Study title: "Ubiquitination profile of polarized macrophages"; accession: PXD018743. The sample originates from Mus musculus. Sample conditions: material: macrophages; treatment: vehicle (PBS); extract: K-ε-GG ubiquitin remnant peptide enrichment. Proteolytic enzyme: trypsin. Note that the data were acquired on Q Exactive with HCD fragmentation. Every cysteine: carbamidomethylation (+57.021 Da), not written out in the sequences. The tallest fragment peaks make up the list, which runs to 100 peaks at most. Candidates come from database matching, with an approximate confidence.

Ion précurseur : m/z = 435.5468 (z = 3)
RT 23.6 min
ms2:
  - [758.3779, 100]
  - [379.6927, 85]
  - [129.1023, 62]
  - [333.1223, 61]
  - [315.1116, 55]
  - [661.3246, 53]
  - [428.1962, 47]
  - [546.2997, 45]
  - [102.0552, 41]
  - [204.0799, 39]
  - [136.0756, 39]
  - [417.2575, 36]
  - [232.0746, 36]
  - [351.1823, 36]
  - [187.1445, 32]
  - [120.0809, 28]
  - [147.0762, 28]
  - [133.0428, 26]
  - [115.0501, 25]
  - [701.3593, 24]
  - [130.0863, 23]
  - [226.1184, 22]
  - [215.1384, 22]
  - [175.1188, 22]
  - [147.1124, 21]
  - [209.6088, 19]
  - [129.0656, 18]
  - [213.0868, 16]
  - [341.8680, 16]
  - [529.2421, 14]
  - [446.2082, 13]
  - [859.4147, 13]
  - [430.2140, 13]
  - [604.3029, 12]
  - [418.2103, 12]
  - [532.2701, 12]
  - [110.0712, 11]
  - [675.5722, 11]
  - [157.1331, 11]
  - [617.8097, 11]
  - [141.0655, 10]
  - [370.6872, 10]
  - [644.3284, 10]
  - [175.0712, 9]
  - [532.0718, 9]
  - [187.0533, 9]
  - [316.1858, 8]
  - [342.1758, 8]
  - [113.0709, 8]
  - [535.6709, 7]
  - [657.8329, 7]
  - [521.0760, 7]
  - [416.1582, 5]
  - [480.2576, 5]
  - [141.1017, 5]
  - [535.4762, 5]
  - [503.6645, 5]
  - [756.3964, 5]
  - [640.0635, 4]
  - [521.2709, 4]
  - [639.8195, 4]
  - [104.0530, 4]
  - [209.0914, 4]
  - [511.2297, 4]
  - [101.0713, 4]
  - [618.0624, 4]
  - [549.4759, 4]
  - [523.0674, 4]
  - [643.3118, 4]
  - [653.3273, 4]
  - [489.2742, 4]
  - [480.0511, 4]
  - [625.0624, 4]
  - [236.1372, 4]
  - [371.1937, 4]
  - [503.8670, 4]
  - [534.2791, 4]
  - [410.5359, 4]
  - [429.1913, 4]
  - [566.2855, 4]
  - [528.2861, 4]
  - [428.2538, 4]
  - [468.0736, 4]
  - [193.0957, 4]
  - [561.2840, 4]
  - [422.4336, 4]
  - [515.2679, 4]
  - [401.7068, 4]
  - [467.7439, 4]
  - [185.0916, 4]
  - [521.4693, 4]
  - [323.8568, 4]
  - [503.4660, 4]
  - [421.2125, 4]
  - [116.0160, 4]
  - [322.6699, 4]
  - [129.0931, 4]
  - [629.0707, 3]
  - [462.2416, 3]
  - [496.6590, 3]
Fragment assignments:
m/z 102.0552: imm(E)
m/z 133.0428: a1
m/z 175.1188: y1
m/z 185.0916: internal PD-CO
m/z 187.1445: internal TI-CO
m/z 204.0799: a2
m/z 213.0868: internal PD
m/z 215.1384: internal TI
m/z 232.0746: b2
m/z 315.1116: b3-H2O
m/z 316.1858: internal TIT
m/z 333.1223: b3
m/z 370.6872: y5-H2O 2+
m/z 379.6927: y5 2+
m/z 417.2575: y2
m/z 418.2103: a4
m/z 421.2125: y6-H2O 2+
m/z 428.1962: b4-H2O
m/z 430.2140: y6 2+
m/z 446.2082: b4
m/z 528.2861: y3-H2O
m/z 529.2421: b5-H2O
m/z 546.2997: y3
m/z 643.3118: y4-H2O
m/z 661.3246: y4
m/z 758.3779: y5
First choice: CATITPDEK[+114.0429]R (99%)
Modified residues: a diglycine remnant of ubiquitin on K9
Calculated monoisotopic mass: 1303.6190 Da
Share of listed intensity explained: 53%
Protein match: Isocitrate dehydrogenase [NADP] cytoplasmic (Idh1, O88844)
Organism: Mus musculus
Stretches of unproven order: C1-A2